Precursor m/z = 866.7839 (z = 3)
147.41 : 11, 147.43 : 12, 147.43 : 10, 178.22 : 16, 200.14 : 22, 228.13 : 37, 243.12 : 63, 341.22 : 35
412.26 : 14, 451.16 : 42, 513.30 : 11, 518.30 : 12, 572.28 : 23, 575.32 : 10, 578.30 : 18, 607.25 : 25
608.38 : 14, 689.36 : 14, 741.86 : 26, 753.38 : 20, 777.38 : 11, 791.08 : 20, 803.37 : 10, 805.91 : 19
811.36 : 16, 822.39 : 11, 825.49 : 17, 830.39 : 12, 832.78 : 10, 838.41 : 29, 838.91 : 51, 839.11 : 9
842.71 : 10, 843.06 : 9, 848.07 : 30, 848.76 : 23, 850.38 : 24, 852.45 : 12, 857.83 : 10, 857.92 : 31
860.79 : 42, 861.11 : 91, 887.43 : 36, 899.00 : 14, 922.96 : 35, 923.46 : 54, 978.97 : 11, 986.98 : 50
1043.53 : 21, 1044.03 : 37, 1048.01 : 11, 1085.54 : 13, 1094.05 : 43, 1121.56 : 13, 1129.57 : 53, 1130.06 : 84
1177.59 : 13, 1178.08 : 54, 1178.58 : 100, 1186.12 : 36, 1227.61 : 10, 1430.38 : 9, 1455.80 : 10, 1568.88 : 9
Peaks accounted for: 200.14 is a2 | 228.13 is b2 | 341.22 is b3 | 412.26 is b4 | 513.30 is b5 | 572.28 is y10^2 | 608.38 is b6-H2O | 741.86 is y13^2 | 753.38 is y20^3 | 791.08 is y21^3 | 803.37 is y7 | 805.91 is y14^2 | 825.49 is b8 | 860.79 is parent-H2O^3 | 861.11 is parent-NH3^3 | 887.43 is y15^2 | 922.96 is y16^2 | 923.46 is y16^2 M+1 | 986.98 is y17^2 | 1043.53 is y18^2 | 1044.03 is y18^2 M+1 | 1085.54 is y19-NH3^2 | 1094.05 is y19^2 | 1129.57 is y20^2 | 1177.59 is y21-NH3^2 | 1186.12 is y21^2 | 1455.80 is b13
ID: NLLATLQAYKPQNPKDAPVNC(+57.02)DK (confidence 99%)
Modifications: carbamidomethylation on C21
Calculated monoisotopic mass: 2597.3272 Da
Matched intensity: 49%
Cleavages seen: 11 of 22
Neutral mass: 2597.330 Da
Order not fixed by the main ion series: N1-L2, P11-N13, P14-D16, A17-K23

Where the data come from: Sample conditions: run type: standard. Fragmentation | HCD. Material: synthetic peptides.